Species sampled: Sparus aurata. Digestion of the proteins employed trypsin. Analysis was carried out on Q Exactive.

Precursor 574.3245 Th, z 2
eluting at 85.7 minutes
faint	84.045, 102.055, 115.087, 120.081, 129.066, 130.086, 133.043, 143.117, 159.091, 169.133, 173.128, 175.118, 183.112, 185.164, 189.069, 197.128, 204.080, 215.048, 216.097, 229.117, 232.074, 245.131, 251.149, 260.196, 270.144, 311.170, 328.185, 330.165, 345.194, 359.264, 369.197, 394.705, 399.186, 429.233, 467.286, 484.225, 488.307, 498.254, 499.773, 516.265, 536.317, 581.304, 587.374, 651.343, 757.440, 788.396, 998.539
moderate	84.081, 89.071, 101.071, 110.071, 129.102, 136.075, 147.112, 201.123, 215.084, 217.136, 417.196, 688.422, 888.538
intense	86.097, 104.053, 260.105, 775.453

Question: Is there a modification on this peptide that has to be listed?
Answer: No, none.

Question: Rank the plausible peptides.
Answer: AGMISTVEVLK, probability 99%

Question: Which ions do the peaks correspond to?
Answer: 147.112 = y1 | 260.196 = y2 | 359.264 = y3 | 488.307 = y4 | 587.374 = y5 | 688.422 = y6 | 775.453 = y7 | 888.538 = y8 | 129.066 = b2 | 260.105 = b3 | 129.102 = y1-18 | 130.086 = y1-17 | 757.440 = y7-18 | 101.071 = a2 | 173.128 = int. IS-28 | 183.112 = int. IS-18 | 189.069 = int. GM | 201.123 = int. IS | 217.136 = int. MI-28 | 229.117 = int. VE | 245.131 = int. MI | 328.185 = int. VEV | 330.165 = int. TVE | 417.196 = int. STVE | 429.233 = int. TVEV | 84.045 = imm(E-18) | 84.081 = imm(K-17) | 86.097 = imm(L/I) | 102.055 = imm(E) | 104.053 = imm(M)

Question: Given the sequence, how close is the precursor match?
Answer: The computed m/z is 574.3232; the error is therefore +2.3 ppm.

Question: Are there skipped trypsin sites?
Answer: No, none.

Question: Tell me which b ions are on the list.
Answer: b2 and b3.

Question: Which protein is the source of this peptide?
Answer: Aminopeptidase (NPEPPS, A0A671TTU8), residues 650 to 660.